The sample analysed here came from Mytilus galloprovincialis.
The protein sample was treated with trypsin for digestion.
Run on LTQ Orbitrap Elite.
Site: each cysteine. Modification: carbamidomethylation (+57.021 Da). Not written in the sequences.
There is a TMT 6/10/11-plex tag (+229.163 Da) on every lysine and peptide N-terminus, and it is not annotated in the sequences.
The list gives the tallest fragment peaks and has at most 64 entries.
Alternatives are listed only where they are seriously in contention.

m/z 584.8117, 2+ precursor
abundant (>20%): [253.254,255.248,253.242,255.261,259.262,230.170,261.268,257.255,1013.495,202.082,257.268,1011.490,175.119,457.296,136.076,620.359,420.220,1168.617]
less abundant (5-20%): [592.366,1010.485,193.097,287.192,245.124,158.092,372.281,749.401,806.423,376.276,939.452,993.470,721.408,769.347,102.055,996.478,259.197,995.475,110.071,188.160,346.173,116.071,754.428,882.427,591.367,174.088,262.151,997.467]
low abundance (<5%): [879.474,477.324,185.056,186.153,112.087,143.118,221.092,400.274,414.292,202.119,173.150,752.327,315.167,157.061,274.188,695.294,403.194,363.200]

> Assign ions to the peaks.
{"immonium E": 102.055, "immonium R-17": 112.087, "immonium Y": 136.076, "y1-17": 158.092, "y1": 175.119, "intact tag": 230.170, "y2-17": 245.124, "a1": 259.197, "y2": 262.151, "b1": 287.192, "y3-17": 346.173, "y3": 363.200, "a2": 372.281, "b2": 400.274, "y4-17": 403.194, "y4": 420.220, "b3": 457.296, "a4": 592.366, "b4": 620.359, "y6-17": 695.294, "a5": 721.408, "b5": 749.401, "y7-17": 752.327, "y7": 769.347, "b6": 806.423, "y8": 882.427, "p": 1168.617}

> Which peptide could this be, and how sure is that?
{"GIGYEGTSR": "99%"}

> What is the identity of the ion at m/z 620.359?
You are looking at b4 at m/z 620.359, which corresponds to the first 4 residues (GIGY), charge 1+.

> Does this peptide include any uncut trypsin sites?
No site was missed.

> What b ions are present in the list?
b1, b2, b3, b4, b5 and b6.